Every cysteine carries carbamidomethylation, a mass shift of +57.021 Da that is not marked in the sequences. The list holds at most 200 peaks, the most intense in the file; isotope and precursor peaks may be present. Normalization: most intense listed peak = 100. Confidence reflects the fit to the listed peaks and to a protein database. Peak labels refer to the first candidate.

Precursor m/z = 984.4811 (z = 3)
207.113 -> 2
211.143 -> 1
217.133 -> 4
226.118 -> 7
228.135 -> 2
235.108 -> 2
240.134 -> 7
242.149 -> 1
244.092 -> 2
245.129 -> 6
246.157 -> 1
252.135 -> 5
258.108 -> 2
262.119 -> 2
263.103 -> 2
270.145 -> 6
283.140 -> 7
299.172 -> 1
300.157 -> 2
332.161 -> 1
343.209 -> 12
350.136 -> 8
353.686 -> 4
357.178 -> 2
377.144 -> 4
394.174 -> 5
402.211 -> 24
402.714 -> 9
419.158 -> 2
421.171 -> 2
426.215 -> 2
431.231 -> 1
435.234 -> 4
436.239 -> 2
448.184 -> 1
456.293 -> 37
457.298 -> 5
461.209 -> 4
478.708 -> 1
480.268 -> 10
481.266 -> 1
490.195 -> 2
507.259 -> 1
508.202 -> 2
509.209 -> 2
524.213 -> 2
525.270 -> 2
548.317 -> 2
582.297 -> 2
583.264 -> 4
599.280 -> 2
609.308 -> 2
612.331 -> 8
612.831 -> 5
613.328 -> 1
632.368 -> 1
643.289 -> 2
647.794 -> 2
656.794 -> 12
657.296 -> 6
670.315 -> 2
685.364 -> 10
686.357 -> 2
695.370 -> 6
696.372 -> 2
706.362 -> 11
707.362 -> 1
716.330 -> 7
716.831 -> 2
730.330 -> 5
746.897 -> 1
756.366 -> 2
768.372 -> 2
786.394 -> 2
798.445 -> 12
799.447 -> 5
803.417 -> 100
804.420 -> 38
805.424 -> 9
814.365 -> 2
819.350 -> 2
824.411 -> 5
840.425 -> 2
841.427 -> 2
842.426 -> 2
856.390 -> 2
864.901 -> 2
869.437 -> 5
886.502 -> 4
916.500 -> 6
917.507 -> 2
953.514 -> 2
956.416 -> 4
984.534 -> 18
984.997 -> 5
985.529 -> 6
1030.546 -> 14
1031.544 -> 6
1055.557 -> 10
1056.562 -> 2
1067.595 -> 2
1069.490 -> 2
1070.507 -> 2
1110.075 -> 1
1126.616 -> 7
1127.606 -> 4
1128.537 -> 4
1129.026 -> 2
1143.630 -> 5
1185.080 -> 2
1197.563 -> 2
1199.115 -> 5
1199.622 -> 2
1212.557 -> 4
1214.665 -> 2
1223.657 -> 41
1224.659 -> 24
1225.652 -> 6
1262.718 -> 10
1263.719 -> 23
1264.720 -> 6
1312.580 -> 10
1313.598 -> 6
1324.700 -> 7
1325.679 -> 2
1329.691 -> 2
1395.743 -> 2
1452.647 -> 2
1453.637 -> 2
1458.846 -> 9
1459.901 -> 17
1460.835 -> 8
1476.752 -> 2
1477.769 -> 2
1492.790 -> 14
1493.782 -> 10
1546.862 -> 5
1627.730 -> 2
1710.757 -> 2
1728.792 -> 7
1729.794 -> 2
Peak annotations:
1223.66 y11
456.29 y4
1224.66 y11 isotope
1492.79 y14
798.45 y7
656.79 b12^2+
685.36 y6
1312.58 b12
1493.78 y14 isotope
1055.56 y9
612.33 y11^2+
240.13 int. PAA
1324.70 y12
1126.62 y10
1728.79 b16
270.15 int. PAT
245.13 b2
657.30 b12^2+ isotope
1225.65 y11 2nd isotope
799.45 y7 isotope
252.14 int. PAT-H2O
457.30 y4 isotope
612.83 y11^2+ isotope
869.44 y16-NH3^2+
730.33 b13^2+
217.13 a2
956.42 b9
461.21 b4
1056.56 y9 isotope
1729.79 b16 isotope
1710.76 b16-H2O
1069.49 b10
357.18 int. LQD
599.28 b11^2+
1395.74 y13
1627.73 b15
819.35 b8
864.90 b16^2+
647.79 b12-H2O^2+
814.37 b15^2+
426.22 int. PAAW
856.39 b16-NH3^2+
1197.56 b11
746.90 y14^2+
478.71 b9^2+
332.16 b3
613.33 y11^2+ 2nd isotope
246.16 y2
Suggested sequence: FPSEDGSVHLQDFPATPAAWLNDPLAR
Chance of being right: 99%
Matched intensity: 37%
Taxon: Paracoccus denitrificans
Neutral mass: 2950.421 Da
Stretches of unproven order: F1-P2, D5-V8, A19-W20, N22-D23, P24-L25, A26-R27

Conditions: Sample origin: Paracoccus denitrificans PD1222. Sample conditions: strain: PD1222; material: cells; time: mid-exponential phase; extract: SDS lysate, tryptic peptides (SP3). The enzyme used for digestion was trypsin. Instrument used: Q Exactive.